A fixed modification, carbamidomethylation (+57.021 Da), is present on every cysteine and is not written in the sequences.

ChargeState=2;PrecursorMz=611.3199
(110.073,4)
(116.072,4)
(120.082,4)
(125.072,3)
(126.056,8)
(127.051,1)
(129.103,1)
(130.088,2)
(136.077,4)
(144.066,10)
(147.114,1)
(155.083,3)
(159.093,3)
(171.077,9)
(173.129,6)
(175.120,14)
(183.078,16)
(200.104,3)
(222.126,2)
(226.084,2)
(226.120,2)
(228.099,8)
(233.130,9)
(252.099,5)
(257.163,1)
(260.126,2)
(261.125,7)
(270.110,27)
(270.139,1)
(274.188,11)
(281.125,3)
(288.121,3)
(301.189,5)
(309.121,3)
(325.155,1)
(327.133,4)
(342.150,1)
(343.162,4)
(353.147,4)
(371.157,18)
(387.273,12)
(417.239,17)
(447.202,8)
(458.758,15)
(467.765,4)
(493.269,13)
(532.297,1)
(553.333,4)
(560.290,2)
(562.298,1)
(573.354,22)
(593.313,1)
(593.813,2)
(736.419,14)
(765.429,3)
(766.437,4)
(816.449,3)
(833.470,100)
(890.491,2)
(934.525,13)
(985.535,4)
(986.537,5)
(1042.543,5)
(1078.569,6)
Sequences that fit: {"[+42.0106]-TGSTPYWIVR": "99%"}
Modifications: acetylation on the N-terminus | Chemical formula: C57H84N14O16 | Error: +5.1 ppm | Bonds covered: 8 of 9 | Protein match: Cathepsin O (CTSO, P43234) | Location: 279-288 | Protein's organism: Homo sapiens | Measured neutral mass: 1220.625 Da | Stretches of unproven order: G2-S3
Fragment assignments:
(110.073,4) ?
(116.072,4) a_1
(120.082,4) ?
(125.072,3) ?
(126.056,8) ?
(127.051,1) ?
(129.103,1) ?
(130.088,2) ?
(136.077,4) imm Y
(144.066,10) b_1
(147.114,1) ?
(155.083,3) ?
(159.093,3) imm W
(171.077,9) ?
(173.129,6) ?
(175.120,14) y_1
(183.078,16) b_2-H2O
(200.104,3) ?
(222.126,2) ?
(226.084,2) ?
(226.120,2) ?
(228.099,8) ?
(233.130,9) internal-PY-CO
(252.099,5) ?
(257.163,1) y_2-NH3
(260.126,2) a_3
(261.125,7) internal-PY
(270.110,27) b_3-H2O
(270.139,1) ?
(274.188,11) y_2
(281.125,3) ?
(288.121,3) b_3
(301.189,5) ?
(309.121,3) ?
(325.155,1) ?
(327.133,4) ?
(342.150,1) ?
(343.162,4) internal-GSTP
(353.147,4) ?
(371.157,18) b_4-H2O
(387.273,12) y_3
(417.239,17) y_6++
(447.202,8) internal-PYW
(458.758,15) y_7-H2O++
(467.765,4) y_7++
(493.269,13) ?
(532.297,1) ?
(553.333,4) ?
(560.290,2) internal-PYWI
(562.298,1) ?
(573.354,22) y_4
(593.313,1) ?
(593.813,2) ?
(736.419,14) y_5
(765.429,3) ?
(766.437,4) ?
(816.449,3) y_6-NH3
(833.470,100) y_6
(890.491,2) ?
(934.525,13) y_7
(985.535,4) ?
(986.537,5) ?
(1042.543,5) ?
(1078.569,6) y_9

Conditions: Material from Homo sapiens was analysed. The protease here was trypsin. The peptide ions were fragmented by HCD.